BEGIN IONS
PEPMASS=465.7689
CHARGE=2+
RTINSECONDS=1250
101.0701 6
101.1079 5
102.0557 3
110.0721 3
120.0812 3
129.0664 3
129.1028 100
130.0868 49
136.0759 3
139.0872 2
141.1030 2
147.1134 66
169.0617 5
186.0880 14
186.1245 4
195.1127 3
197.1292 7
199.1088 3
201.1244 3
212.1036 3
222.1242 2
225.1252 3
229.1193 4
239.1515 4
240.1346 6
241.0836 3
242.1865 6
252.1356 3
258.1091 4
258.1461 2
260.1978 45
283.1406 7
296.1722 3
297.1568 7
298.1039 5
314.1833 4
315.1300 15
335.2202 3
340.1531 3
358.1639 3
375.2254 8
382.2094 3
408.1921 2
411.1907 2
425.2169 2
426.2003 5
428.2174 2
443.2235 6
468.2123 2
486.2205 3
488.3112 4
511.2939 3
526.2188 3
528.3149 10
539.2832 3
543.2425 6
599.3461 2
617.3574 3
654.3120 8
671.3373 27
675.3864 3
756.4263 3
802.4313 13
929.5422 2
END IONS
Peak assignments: 147.11 y1 +K, 260.20 y2 +L, 375.23 y3 +D, 488.31 y4 +I, 617.36 y5 +E, 802.43 y7 +GQ, 186.12 b2 +KG, 314.18 b3 +Q, 443.22 b4 +E, 671.34 b6 +ID, 129.10 y1-H2O, 130.09 y1-NH3, 242.19 y2-H2O, 599.35 y5-H2O, 296.17 b3-H2O, 297.16 b3-NH3, 425.22 b4-H2O, 426.20 b4-NH3, 539.28 b5-NH3, 654.31 b6-NH3, 101.11 a1, 186.09 internal GQ, 201.12 internal ID-CO, 229.12 internal ID, 258.11 internal QE, 315.13 internal GQE, 340.15 internal EID-H2O, 358.16 internal EID, 428.22 internal GQEI, 486.22 internal QEID, 101.07 imm. Q, 102.06 imm. E
Rank 1: KGQEIDLK - secure, 99%
PTMs: none
Elemental formula: C40H71N11O14
Mass error: +5.4 ppm
Intensity explained: 79%
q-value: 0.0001
From protein: Cytidylate kinase (cmk, A0AA87NSD3)
Position in protein: 477-484
Precursor neutral mass: 929.523 Da

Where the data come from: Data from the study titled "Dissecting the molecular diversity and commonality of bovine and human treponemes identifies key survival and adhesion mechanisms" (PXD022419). Sample conditions: organism: Treponema sp. T19; material: cell pellet. Protease: trypsin. Instrument = Q Exactive.